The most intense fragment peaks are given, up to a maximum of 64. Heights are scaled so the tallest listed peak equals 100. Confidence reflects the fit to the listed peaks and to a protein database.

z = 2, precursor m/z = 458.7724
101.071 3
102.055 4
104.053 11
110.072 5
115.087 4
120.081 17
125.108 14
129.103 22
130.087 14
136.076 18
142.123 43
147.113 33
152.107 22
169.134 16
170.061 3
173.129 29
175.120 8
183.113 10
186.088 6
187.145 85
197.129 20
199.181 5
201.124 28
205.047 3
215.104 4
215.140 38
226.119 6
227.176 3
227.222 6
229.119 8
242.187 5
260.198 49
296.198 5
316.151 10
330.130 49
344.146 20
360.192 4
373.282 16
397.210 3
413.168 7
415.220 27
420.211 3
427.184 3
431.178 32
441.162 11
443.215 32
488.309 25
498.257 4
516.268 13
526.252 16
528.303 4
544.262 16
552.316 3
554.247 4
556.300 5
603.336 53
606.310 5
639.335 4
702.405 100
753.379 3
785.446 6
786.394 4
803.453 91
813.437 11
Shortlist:
#1 LTVDDIIK - 99%
Precursor error: +2.8 ppm; Share of listed intensity explained: 74%; Backbone bonds with an ion: 7 of 7; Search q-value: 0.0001; Neutral mass: 915.530 Da
Ions assigned: y1 at 147.113, y2 at 260.198, y3 at 373.282, y4 at 488.309, y5 at 603.336, y6 at 702.405, y7 at 803.453, b2 at 215.140, b5 at 544.262, y1-H2O at 129.103, y1-NH3 at 130.087, y2-H2O at 242.187, y7-H2O at 785.446, b2-H2O at 197.129, b3-H2O at 296.198, b5-H2O at 526.252, b6-H2O at 639.335, a2 at 187.145, a5 at 516.268, int. TV-CO at 173.129, int. TV-H2O at 183.113, int. II-CO at 199.181, int. TV at 201.124, int. VD at 215.104, int. II at 227.176, int. DI at 229.119, int. TVD at 316.151, int. VDD at 330.130, int. DDI at 344.146, int. TVDD at 431.178, int. VDDI at 443.215

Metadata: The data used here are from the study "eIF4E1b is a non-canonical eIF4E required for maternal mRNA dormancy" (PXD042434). The sample under study is from Danio rerio. Digestion of the proteins employed trypsin. The peptide ions were fragmented by HCD.